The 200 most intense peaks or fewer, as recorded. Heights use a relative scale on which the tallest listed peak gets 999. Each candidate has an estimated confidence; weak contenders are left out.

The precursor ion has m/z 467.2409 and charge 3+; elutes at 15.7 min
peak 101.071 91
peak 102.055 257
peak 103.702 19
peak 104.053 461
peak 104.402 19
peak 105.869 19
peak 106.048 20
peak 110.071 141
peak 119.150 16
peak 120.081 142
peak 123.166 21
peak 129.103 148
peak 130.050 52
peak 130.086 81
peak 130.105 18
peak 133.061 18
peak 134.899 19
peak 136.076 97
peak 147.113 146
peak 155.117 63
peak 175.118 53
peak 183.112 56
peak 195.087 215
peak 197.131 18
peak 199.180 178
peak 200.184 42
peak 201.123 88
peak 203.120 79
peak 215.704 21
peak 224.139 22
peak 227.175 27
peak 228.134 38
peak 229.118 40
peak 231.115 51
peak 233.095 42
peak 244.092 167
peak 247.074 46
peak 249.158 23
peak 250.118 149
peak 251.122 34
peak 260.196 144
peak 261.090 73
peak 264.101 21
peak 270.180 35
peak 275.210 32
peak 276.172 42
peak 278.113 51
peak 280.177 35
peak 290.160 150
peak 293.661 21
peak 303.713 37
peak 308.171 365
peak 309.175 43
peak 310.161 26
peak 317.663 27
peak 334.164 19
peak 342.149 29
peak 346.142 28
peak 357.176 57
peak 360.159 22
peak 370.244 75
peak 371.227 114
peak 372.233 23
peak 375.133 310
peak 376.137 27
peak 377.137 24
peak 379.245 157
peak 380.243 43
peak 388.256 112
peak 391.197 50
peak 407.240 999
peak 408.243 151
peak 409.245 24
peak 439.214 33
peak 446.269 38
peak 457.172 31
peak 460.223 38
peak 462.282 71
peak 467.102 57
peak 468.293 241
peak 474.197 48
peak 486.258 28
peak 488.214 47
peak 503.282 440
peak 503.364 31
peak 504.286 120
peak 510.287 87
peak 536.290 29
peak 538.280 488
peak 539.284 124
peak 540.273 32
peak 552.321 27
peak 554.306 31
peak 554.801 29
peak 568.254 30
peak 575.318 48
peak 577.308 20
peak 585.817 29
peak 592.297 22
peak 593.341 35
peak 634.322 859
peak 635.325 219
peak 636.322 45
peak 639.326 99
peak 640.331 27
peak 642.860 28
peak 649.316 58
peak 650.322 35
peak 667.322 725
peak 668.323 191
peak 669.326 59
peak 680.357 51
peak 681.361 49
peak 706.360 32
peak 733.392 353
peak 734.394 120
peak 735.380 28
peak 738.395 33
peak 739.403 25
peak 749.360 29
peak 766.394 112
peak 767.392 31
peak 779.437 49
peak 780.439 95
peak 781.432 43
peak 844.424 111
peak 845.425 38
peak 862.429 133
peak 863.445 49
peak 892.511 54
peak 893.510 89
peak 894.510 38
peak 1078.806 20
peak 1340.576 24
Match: HGIVMEVMDQIK, probability 99%
PTMs: none
Elemental formula: C60H102N16O18S2
Mass error: +0.7 ppm
Intensity explained: 76%
Backbone bonds with an ion: 10 of 11
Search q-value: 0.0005
Neutral mass: 1398.701 Da
Order not fixed by the main ion series: H1-G2
What each peak is: 407.240 -> b4; 634.322 -> y5; 667.322 -> b6; 538.280 -> b5; 104.053 -> Imm-M; 503.282 -> y4; 308.171 -> b3; 733.392 -> y6; 375.133 -> int(MDQ); 102.055 -> Imm-E; 635.325 -> y5 M+1; 195.087 -> b2; 668.323 -> b6 M+1; 244.092 -> int(DQ); 379.245 -> a4; 408.243 -> b4 M+1; 290.160 -> b3-H2O; 129.103 -> y1-H2O; 147.113 -> y1; 260.196 -> y2; 110.071 -> Imm-H; 862.429 -> y7; 539.284 -> b5 M+1; 734.394 -> y6 M+1; 504.286 -> y4 M+1; 371.227 -> y3-NH3; 388.256 -> y3; 766.394 -> b7; 844.424 -> y7-H2O; 639.326 -> a6; 101.071 -> Imm-Q; 201.123 -> int(EV-CO); 510.287 -> a5; 130.086 -> y1-NH3; 203.120 -> int(VM-CO); 370.244 -> y3-H2O; 261.090 -> int(ME); 669.326 -> b6 M+2; 649.316 -> b6-H2O; 357.176 -> int(DQI); 231.115 -> int(VM); 488.214 -> int(MDQI); 247.074 -> int(MD); 636.322 -> y5 M+2; 309.175 -> b3 M+1; 233.095 -> int(ME-CO); 229.118 -> int(EV); 845.425 -> y7-H2O M+1; 650.322 -> b6-H2O M+1; 280.177 -> a3; 270.180 -> int(GIV); 738.395 -> a7; 767.392 -> b7 M+1; 342.149 -> int(VME-H2O); 346.142 -> int(VMD); 486.258 -> y4-NH3; 640.331 -> a6 M+1; 317.663 -> y5++; 376.137 -> int(MDQ) M+1; 739.403 -> a7 M+1; 409.245 -> b4 M+2; 372.233 -> y3-NH3 M+1; 360.159 -> int(VME); 334.164 -> b6++; 130.105 -> y1-H2O M+1

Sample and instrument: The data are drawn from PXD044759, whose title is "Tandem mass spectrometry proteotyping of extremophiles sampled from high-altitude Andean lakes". Environmental isolates cultivated from high-altitude Andean lakes were identified by tandem mass spectrometry proteotyping and compared with 16S rRNA gene sequencing. This dataset holds the shotgun proteome of isolate SS13, a potential new genus related to Chromatiaceae/Alteromonadaceae, searched against a Rheinheimera pan-proteome and its own genome-derived database. Cells grown in liquid culture; proteins loaded on SP3 beads, reduced, alkylated and trypsin-digested; peptides analysed by shotgun LC-MS/MS on a Q Exactive HF. Sample details: organism: unclassified Chromatiaceae bacterium; strain: isolate SS13; material: cells. The proteins had been digested by trypsin. Mass spectrometer used: Q Exactive HF.